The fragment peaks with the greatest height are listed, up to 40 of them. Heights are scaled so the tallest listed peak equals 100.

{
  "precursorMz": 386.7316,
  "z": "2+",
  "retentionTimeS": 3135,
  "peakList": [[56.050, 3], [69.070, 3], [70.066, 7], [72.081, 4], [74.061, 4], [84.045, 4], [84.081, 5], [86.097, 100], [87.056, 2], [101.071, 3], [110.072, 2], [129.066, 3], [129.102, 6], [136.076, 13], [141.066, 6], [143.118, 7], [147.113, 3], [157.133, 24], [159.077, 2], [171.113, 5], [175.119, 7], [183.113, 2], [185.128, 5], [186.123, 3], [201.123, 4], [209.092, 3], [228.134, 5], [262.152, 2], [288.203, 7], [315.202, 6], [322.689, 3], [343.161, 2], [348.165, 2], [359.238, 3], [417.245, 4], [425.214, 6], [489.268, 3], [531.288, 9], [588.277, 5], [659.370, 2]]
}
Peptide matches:
1. IGLSSPAK	highly likely
Modified residues: none | Calculated mass: 771.4491 Da | Explained intensity: 52% | Backbone bonds with an ion: 5 of 7 | Organism: Escherichia coli | Order not shown by the fragments: P6-A7
Peak identities:
immonium L/I: 86.097
a2: 143.118
immonium P: 70.066
y3: 315.202
y1-H2O: 129.102
b2: 171.113
immonium K-NH3: 84.081
y2-NH3: 201.123
y5: 489.268
y1: 147.113
y7: 659.370
SSPA internal: 343.161

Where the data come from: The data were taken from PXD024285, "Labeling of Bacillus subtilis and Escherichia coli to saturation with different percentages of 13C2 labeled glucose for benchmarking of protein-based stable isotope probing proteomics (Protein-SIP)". Organisms in this study: Escherichia coli and Bacillus subtilis subsp. subtilis 6051-HGW. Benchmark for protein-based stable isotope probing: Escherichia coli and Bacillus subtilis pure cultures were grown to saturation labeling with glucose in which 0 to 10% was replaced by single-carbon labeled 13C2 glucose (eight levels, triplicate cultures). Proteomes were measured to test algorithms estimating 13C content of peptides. Experimental condition: strain: K12; material: cells; medium: M9 minimal medium with glucose; treatment: glucose-2-13C labeling; dose: 0% 13C2 glucose (natural abundance). Digestion was done with trypsin. Mass spectrometer Q Exactive Plus, fragmentation HCD.